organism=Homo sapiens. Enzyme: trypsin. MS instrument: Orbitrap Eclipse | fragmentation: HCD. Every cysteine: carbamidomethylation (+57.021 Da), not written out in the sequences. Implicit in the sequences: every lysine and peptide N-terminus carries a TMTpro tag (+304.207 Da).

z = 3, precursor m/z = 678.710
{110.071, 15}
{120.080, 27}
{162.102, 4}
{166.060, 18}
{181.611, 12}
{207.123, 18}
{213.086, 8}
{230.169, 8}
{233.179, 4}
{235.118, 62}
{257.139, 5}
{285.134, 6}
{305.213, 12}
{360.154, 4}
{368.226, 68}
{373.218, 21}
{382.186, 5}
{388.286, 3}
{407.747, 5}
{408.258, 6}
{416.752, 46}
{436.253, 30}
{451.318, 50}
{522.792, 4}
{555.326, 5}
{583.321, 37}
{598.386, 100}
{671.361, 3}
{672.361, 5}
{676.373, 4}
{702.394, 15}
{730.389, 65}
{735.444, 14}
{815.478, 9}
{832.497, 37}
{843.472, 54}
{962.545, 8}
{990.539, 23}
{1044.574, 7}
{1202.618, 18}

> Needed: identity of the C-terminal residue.
That is lysine (K).

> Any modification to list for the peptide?
No reportable modification.

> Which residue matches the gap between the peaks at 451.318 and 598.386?
Spacing 147.068 -> phenylalanine (F), residue mass 147.068.

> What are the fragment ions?
ion	m/z
y1	451.318
y2	598.386
y3	735.444
y3 2+	368.226
y4	832.497
y4 2+	416.752
y6	1044.574
y6 2+	522.792
b1	436.253
b2	583.321
b3	730.389
b4	843.472
b5	990.539
b7	1202.618
y4-NH3	815.478
a1	408.258
a2	555.326
a3	702.394
a5	962.545
int(PH-CO)	207.123
int(PD)	213.086
int(PH)	235.118
int(HF-CO)	257.139
int(HF)	285.134
int(FPD)	360.154
int(PHF)	382.186
imm H	110.071
imm F	120.080
whole tag	305.213

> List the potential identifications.
MFFLFPDPHFK (prob. 99%)

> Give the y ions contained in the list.
y1, y2, y3, y4 and y6.

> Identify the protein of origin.
tRNA (guanine-N(7)-)-methyltransferase (METTL1, Q9UBP6), residues 157 to 167.